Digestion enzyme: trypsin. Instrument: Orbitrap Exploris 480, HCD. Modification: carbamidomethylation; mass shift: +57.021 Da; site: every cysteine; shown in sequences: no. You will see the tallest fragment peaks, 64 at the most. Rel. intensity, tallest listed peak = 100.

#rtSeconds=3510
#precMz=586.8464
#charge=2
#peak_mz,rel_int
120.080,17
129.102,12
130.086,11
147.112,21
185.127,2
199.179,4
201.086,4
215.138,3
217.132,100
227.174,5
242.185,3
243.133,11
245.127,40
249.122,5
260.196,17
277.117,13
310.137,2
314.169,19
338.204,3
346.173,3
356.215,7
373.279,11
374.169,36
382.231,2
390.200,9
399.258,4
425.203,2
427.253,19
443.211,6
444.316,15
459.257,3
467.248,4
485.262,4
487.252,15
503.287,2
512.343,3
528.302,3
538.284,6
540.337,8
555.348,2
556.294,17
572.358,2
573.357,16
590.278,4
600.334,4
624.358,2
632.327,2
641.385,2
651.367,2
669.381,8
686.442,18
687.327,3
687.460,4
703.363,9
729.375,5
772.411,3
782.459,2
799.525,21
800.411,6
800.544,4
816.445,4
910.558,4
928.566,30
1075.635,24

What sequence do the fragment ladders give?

For the precursor at m/z 586.8464 in charge state 2+, the neutral mass is 1171.678 Da.

y fragments, read from the C-terminus, starting with one water and one proton (19.018):
y1 147.112: +128.094 = K
y2 260.196: +113.084 = L/I
y3 373.279: +113.083 = L/I
y4 444.316: +71.037 = A
y5 573.357: +129.041 = E
y6 686.442: +113.085 = L/I
y7 799.525: +113.083 = L/I
y8 928.566: +129.041 = E
y9 1075.635: +147.069 = F
Spacing between the final y ion and MH+: 97.05 = P

Here is the b series, read from the N-terminus and starting from a proton (1.007):
b2 245.127: +244.120 = possibly F + P, or L/I + M
b3 374.169: +129.042 = E
b4 487.252: +113.083 = L/I
b5 600.334: +113.082 = L/I
b6 729.375: +129.041 = E
b7 800.411: +71.036 = A
Remainder from the last b ion to MH+ minus water: 354.26 = an unassigned stretch

The peptide assignment is PFELIEALLK, for which the calculated mass is 1171.685 Da. Caveat: nothing in these steps tells L from I.

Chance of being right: 99%
Peak assignments: a2 at 217.132 | b2 at 245.127 | b3 at 374.169 | y8 at 928.566 | y9 at 1075.635 | y1 at 147.112 | y7 at 799.525 | IEA internal at 314.169 | LIEA internal at 427.253 | y6 at 686.442 | y2 at 260.196 | imm. F at 120.080 | y5 at 573.357 | y4 at 444.316 | b4 at 487.252 | FE internal at 277.117 | y1-18 at 129.102 | y1-17 at 130.086 | EL internal at 243.133 | y3 at 373.279 | FEL internal at 390.200 | ELI internal at 356.215 | b7 at 800.411 | b6 at 729.375 | FE-28 internal at 249.122 | LI internal at 227.174 | b5 at 600.334 | LI-28 internal at 199.179 | y8-18 at 910.558 | EA internal at 201.086 | a4 at 459.257 | ELI-18 internal at 338.204 | y2-18 at 242.185 | EL-28 internal at 215.138 | a3 at 346.173 | AL internal at 185.127 | FELI internal at 503.287 | y5-18 at 555.348